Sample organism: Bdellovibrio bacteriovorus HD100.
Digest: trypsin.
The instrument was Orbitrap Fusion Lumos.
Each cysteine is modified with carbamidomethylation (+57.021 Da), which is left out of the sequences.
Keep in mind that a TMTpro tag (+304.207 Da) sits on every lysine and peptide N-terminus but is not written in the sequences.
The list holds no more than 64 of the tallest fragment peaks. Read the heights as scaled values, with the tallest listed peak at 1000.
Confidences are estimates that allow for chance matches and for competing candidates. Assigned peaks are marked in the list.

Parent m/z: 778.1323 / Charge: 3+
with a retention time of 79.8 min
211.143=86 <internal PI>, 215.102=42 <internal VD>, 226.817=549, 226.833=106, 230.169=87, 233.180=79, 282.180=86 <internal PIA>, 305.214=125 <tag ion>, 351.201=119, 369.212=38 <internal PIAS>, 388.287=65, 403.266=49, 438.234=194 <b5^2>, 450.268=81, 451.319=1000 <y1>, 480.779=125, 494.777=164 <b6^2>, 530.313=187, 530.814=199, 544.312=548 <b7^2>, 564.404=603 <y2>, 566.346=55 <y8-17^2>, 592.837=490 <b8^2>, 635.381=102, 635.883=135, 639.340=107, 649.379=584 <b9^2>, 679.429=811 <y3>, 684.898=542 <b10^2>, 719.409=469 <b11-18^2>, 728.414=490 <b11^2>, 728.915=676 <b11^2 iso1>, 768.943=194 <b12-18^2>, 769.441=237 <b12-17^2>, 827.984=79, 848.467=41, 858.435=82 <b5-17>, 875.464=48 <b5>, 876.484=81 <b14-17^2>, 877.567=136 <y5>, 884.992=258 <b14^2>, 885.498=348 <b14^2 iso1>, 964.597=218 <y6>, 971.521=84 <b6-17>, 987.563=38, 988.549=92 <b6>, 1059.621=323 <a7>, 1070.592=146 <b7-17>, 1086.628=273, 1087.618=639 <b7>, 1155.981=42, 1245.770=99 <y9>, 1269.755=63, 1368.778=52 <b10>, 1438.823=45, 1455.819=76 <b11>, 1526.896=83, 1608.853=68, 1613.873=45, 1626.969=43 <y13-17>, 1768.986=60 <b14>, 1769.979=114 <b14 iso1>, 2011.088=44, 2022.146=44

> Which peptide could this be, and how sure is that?
NNRGELVPIASVVDIK, near certain, 99%

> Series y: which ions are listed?
y1, y2, y3, y5, y6 and y9.

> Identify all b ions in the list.
b5, b6, b7, b8, b9, b10, b11 and b14.

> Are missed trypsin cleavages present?
Yes, 1: after R3.

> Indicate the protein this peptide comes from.
Acriflavin resistance protein (acrF, Q6MPG6), residues 785 to 800.